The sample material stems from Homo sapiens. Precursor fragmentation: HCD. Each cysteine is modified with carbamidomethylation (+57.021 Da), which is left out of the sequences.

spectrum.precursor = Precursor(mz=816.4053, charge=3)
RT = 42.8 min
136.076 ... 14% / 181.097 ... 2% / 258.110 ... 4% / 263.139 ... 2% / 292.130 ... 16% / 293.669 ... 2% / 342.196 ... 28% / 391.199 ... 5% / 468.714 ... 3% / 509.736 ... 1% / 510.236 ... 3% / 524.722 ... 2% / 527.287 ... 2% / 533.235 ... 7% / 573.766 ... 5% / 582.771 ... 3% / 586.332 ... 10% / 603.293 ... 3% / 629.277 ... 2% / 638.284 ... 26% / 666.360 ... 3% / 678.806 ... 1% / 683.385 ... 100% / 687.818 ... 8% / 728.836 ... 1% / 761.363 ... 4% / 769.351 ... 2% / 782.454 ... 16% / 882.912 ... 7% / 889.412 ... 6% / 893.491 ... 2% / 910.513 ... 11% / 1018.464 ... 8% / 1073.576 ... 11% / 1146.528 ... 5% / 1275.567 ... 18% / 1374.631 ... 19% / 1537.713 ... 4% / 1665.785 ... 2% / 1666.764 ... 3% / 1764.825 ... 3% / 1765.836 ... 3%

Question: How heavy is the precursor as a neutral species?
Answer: The m/z less the proton mass (1.00728), all multiplied by 3, is 2446.194 Da.

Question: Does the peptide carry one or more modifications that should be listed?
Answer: Yes. Present: cyclisation to pyroglutamate on the N-terminus.

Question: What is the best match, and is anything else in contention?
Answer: (-17.03)-QVPTGHGTQEQEVYQVPPSVQR (0.99)

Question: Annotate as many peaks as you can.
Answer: y5 586.332 | y5 2+ 293.669 | y6 683.385 | y6 2+ 342.196 | y7 782.454 | y8 910.513 | y9 1073.576 | b6 603.293 | b8 761.363 | b9 889.412 | b10 1018.464 | b10 2+ 509.736 | b11 1146.528 | b11 2+ 573.766 | b12 1275.567 | b12 2+ 638.284 | b13 1374.631 | b13 2+ 687.818 | b14 2+ 769.351 | b16 1764.825 | b16 2+ 882.912 | y6-NH3 666.360 | y8-NH3 893.491 | b4-H2O 391.199 | b12-H2O 2+ 629.277 | QE internal 258.110 | VY internal 263.139 | YQ internal 292.130 | imm(Y) 136.076 | b16 13C 1765.836

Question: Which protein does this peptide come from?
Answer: Enhancer of filamentation 1 (NEDD9, Q14511), residues 119 to 140.

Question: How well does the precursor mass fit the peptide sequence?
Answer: Compared with the calculated m/z (816.4032), the error amounts to +2.6 ppm.

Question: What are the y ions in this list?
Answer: y5, y6, y7, y8 and y9.